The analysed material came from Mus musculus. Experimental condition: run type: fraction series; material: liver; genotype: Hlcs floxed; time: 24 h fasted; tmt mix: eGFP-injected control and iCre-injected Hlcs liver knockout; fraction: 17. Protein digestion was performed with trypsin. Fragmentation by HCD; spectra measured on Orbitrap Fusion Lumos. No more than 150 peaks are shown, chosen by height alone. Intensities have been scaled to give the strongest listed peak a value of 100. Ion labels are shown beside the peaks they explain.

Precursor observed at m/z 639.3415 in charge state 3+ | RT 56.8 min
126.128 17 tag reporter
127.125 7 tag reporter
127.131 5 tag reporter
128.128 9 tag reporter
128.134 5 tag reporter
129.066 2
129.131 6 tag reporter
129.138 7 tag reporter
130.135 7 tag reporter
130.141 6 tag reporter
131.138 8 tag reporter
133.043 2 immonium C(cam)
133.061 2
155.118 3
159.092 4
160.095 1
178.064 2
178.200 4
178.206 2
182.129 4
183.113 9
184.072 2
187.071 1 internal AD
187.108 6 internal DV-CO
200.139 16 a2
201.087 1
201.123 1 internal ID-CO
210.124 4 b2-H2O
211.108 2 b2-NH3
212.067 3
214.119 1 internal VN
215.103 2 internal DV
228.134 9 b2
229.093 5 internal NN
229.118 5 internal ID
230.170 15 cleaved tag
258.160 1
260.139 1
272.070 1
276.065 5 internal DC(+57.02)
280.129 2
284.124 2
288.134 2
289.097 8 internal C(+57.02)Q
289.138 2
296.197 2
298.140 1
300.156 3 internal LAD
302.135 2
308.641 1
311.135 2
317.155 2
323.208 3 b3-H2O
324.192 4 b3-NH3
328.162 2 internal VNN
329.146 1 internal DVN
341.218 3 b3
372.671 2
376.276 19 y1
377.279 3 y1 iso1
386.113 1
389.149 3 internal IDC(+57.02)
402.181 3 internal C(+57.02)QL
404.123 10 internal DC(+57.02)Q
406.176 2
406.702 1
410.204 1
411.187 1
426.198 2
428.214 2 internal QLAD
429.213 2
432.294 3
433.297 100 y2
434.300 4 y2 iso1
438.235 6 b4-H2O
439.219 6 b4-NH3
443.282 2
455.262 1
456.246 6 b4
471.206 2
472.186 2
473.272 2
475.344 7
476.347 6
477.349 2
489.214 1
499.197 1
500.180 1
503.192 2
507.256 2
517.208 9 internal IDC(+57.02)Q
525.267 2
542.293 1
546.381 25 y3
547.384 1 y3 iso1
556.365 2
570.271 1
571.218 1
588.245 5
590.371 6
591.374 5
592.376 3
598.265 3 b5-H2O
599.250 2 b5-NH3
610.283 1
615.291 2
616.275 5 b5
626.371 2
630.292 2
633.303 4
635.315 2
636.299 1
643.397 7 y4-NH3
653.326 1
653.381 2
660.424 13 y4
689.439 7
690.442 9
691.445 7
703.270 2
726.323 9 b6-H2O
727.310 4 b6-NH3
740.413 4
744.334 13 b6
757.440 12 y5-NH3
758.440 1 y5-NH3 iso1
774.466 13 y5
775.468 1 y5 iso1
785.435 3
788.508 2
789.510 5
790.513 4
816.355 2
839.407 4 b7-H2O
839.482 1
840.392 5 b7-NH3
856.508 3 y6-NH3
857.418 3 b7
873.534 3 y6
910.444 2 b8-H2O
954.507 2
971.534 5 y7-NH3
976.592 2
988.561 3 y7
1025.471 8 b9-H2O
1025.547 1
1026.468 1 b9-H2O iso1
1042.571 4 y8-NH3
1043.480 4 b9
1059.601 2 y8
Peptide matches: {"QVIDC(+57.02)QLADVNNLGK(+229.16)": "secure"}
Calculated monoisotopic mass: 1915.0036 Da; Precursor error: -0.5 ppm; Share of listed intensity explained: 71%; Backbone bonds with an ion: 13 of 14; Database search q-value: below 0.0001; Observed mass: 1915.003 Da; Stretches of unproven order: Q1-V2